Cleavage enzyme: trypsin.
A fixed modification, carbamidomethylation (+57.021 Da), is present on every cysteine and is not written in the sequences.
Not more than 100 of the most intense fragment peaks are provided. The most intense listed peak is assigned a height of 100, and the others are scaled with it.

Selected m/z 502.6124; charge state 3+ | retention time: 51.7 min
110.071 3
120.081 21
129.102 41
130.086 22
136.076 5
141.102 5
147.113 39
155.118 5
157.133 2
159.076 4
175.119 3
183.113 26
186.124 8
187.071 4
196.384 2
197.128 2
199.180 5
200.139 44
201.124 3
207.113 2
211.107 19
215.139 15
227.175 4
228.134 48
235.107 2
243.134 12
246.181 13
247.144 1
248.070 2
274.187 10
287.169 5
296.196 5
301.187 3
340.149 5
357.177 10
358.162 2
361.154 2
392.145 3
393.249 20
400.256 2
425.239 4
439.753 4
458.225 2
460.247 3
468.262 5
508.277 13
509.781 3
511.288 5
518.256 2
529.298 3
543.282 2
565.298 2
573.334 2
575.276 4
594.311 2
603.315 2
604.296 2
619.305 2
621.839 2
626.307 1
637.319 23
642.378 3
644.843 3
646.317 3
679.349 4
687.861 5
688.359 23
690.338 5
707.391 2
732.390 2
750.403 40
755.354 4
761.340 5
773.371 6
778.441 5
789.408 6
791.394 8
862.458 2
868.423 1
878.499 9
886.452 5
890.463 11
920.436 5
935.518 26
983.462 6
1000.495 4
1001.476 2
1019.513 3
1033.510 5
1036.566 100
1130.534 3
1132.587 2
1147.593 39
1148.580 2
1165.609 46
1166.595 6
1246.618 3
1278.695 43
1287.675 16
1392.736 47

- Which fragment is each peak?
  147.113 y1 | 246.181 y2 | 393.249 y3 | 197.128 y3++ | 508.277 y4 | 637.319 y5 | 750.403 y6 | 878.499 y7 | 439.753 y7++ | 935.518 y8 | 468.262 y8++ | 1036.566 y9 | 1165.609 y10 | 1278.695 y11 | 1392.736 y12 | 228.134 b2 | 129.102 y1-H2O | 130.086 y1-NH3 | 619.305 y5-H2O | 732.390 y6-H2O | 509.781 y9-H2O++ | 1147.593 y10-H2O | 1148.580 y10-NH3 | 687.861 y12-H2O++ | 688.359 y12-NH3++ | 211.107 b2-NH3 | 200.139 a2 | 159.076 int(TG) | 186.124 int(GK) | 215.139 int(LE-CO) | 243.134 int(LE) | 247.144 int(FV) | 287.169 int(TGK) | 340.149 int(IED-H2O) | 357.177 int(NLE) | 358.162 int(IED) | 392.145 int(EDF) | 400.256 int(TGKI) | 458.225 int(NLET) | 120.081 Imm-F

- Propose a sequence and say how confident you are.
  #1 INLETGKIEDFVK: 99%

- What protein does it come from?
  40S ribosomal protein S4 (SMACR_05267, A0A8S9A292), residues 162 to 174.

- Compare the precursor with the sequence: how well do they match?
  Against the calculated m/z of 502.6118, the error is +1.1 ppm.